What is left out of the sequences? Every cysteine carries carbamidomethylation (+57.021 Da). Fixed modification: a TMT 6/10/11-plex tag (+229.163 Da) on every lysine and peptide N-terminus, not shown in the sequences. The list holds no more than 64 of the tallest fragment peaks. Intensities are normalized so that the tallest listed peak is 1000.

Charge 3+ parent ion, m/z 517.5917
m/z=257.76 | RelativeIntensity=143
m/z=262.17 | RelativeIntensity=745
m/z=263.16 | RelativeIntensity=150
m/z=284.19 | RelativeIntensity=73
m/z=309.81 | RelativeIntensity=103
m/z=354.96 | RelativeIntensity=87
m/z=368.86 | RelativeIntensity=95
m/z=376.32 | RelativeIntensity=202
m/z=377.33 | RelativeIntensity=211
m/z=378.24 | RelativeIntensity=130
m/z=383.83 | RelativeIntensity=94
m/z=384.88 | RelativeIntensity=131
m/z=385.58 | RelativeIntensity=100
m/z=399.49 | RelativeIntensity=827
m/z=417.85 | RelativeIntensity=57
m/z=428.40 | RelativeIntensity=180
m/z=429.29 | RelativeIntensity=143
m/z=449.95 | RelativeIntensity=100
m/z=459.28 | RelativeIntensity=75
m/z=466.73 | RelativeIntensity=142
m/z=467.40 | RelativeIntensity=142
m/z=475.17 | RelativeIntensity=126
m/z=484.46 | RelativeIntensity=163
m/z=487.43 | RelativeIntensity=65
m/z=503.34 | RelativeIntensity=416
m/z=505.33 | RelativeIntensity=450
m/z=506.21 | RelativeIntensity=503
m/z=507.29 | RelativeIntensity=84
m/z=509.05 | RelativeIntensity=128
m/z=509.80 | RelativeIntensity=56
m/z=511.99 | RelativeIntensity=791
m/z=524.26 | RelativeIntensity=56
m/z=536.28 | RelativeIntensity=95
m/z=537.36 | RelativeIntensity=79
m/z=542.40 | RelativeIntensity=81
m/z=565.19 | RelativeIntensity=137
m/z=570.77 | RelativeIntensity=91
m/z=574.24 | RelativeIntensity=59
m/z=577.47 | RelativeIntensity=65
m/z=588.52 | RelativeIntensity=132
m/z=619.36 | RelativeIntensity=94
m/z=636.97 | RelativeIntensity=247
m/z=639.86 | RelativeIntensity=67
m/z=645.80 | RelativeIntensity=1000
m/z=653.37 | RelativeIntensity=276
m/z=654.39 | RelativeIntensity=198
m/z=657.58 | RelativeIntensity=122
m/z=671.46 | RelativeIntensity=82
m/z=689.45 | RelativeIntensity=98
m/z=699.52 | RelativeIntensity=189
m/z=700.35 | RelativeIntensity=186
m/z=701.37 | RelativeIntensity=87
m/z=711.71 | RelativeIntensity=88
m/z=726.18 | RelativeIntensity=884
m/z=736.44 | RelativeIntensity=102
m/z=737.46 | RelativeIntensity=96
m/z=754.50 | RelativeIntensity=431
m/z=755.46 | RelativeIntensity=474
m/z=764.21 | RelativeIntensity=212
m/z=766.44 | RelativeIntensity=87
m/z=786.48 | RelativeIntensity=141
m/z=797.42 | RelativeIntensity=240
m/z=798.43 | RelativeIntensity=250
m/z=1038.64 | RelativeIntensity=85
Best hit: EFFTPWHDSR, 99%
Modifications: only the fixed ones
Formula: C70[13C]4H100N17[15N]O19
Theoretical neutral mass: 1549.7517 Da
Protein: Unconventional myosin-VIIb (MYO7B, Q6PIF6)
Protein positions: 1288-1297
Protein's organism: Homo sapiens
Precursor neutral mass: 1549.753 Da
Residues whose order the peaks leave open: E1-F2, P5-W6, S9-R10
Marked peaks:
y2 262.17
y3 377.33
y4^2 257.76
y6 797.42
y6^2 399.49
y7^2 449.95
b2 506.21
b3 653.37
b4 754.50
b8^2 645.80
b4-H2O 736.44
parent-H2O^3 511.99
b2 M+1 507.29

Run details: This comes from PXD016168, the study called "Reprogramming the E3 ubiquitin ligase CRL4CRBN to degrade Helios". This one is from Homo sapiens. Conditions of this sample: run type: fraction series; strain: Jurkat; material: cells; health: T-cell acute lymphoblastic leukemia cell line; time: 4 hours; tmt channels: vehicle (DMSO) x3, ALV1 1 µM, ALV2 1 µM; fraction: 15. The digesting enzyme was trypsin. Measured on Orbitrap Fusion Lumos (CID). Fragment m/z values are accurate only to about 0.5.